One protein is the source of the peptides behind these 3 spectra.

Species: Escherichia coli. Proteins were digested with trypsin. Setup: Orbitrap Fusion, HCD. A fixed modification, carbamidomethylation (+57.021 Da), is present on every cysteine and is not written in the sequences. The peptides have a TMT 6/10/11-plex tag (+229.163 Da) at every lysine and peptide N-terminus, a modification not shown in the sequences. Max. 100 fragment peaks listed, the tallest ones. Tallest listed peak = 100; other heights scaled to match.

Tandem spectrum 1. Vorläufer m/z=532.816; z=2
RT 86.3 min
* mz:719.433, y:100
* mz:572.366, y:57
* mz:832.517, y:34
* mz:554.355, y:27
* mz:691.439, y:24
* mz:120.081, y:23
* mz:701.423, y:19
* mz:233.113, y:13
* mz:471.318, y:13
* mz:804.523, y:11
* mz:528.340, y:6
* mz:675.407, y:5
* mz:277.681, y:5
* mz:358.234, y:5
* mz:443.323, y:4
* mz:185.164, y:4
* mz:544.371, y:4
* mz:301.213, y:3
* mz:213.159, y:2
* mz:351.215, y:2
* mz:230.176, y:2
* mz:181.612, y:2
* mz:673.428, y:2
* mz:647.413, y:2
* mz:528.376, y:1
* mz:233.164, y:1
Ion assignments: 120.081 (Imm-F), 233.113 (y2), 301.213 (b1), 358.234 (b2), 443.323 (a3), 471.318 (b3), 544.371 (a4), 554.355 (b4-H2O), 572.366 (b4), 691.439 (a5), 701.423 (b5-H2O), 719.433 (b5), 804.523 (a6), 832.517 (b6)
Top hit: AGLTFLVD [99%]

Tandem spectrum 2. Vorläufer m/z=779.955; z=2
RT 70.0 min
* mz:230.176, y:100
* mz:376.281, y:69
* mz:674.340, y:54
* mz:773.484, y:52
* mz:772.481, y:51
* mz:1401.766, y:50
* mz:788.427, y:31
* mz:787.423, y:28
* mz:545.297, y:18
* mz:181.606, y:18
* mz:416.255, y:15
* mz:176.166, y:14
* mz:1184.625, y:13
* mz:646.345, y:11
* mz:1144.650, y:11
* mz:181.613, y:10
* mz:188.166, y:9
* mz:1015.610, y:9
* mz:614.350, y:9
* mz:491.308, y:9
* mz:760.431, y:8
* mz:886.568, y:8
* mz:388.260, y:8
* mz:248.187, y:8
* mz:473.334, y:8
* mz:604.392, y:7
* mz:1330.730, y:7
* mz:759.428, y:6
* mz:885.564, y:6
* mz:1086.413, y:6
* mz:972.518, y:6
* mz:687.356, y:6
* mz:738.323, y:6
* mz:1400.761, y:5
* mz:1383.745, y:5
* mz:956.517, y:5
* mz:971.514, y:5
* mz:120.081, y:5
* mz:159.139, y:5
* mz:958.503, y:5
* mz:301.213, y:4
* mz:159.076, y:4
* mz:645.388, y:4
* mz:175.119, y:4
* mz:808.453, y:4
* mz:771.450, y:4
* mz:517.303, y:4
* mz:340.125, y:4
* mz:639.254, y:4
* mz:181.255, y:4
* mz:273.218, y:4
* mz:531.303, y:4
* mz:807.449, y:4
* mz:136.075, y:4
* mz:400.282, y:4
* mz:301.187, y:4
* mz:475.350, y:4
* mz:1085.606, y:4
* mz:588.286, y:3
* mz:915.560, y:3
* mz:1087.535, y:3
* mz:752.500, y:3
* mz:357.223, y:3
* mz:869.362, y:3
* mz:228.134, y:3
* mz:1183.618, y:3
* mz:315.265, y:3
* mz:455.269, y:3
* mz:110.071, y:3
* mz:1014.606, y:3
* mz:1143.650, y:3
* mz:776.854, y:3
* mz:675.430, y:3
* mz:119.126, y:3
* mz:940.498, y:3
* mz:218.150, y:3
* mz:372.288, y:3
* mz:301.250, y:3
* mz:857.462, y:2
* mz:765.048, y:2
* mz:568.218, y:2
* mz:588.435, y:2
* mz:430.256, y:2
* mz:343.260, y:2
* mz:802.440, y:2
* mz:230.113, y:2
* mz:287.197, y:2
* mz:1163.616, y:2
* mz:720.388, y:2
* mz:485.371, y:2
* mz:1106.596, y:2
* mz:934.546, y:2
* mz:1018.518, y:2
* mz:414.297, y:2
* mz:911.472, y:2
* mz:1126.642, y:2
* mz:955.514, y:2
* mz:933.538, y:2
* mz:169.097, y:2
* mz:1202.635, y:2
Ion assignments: 376.281 (y1), 388.260 (a1), 416.255 (b1), 491.308 (y2), 517.303 (a2), 545.297 (b2), 604.392 (y3), 646.345 (a3), 674.340 (b3), 675.430 (y4), 759.428 (a4), 771.450 (parent-NH3++), 772.481 (y5), 787.423 (b4), 885.564 (y6), 955.514 (b6), 1014.606 (y7), 1126.642 (y8-NH3), 1143.650 (y8), 1183.618 (b8)
Top hit: WEEIPALDK [99%]

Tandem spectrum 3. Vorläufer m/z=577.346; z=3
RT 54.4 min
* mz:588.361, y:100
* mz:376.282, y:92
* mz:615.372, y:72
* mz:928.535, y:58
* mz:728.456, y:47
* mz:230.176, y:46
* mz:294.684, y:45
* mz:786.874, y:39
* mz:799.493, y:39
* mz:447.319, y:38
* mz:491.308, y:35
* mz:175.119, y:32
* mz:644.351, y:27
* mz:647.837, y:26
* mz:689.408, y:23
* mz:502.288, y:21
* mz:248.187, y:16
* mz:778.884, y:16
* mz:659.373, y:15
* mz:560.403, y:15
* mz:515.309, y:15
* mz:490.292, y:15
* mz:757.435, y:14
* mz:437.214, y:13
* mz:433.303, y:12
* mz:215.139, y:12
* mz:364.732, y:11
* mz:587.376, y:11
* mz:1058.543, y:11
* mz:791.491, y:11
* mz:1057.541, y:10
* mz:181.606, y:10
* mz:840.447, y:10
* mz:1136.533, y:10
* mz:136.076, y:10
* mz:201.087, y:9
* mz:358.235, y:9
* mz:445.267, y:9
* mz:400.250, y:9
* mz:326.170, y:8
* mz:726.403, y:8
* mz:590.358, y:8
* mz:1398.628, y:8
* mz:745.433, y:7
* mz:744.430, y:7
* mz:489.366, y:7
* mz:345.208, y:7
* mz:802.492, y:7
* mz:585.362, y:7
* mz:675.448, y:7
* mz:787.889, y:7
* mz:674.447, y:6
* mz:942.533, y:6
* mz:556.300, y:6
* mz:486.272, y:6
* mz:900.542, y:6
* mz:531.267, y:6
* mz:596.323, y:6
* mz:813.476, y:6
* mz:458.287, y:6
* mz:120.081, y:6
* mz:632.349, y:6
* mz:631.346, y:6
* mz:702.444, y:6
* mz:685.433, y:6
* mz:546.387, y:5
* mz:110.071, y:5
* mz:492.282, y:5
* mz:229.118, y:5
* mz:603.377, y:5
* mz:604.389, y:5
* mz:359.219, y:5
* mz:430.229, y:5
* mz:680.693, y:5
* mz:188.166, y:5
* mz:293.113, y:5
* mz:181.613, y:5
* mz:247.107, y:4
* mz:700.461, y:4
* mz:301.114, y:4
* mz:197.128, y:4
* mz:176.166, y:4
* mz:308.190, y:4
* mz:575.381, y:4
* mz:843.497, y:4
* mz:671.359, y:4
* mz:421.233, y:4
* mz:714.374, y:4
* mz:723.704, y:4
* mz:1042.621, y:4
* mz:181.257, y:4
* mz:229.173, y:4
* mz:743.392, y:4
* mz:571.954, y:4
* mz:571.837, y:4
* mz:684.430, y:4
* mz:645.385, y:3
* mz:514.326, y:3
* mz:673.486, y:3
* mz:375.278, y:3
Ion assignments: 201.087 (int AE), 294.684 (y3++), 345.208 (y4++), 358.235 (b1), 376.282 (y1), 445.267 (b2), 491.308 (y2), 502.288 (b3), 587.376 (a4), 588.361 (y3), 615.372 (b4), 689.408 (y4), 700.461 (a5), 728.456 (b5), 799.493 (b6), 802.492 (y5), 900.542 (a7), 928.535 (b7)
Top hit: QSGLLAEITPDK [99%]

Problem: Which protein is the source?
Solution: Maltose/maltodextrin-binding periplasmic protein (malE, P0AEY0).

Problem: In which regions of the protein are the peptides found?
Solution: QSGLLAEITPDK (98-109), WEEIPALDK (155-163), AGLTFLVD (216-223).

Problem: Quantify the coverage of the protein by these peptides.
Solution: Residue count: 29 covered of 396 total (7%).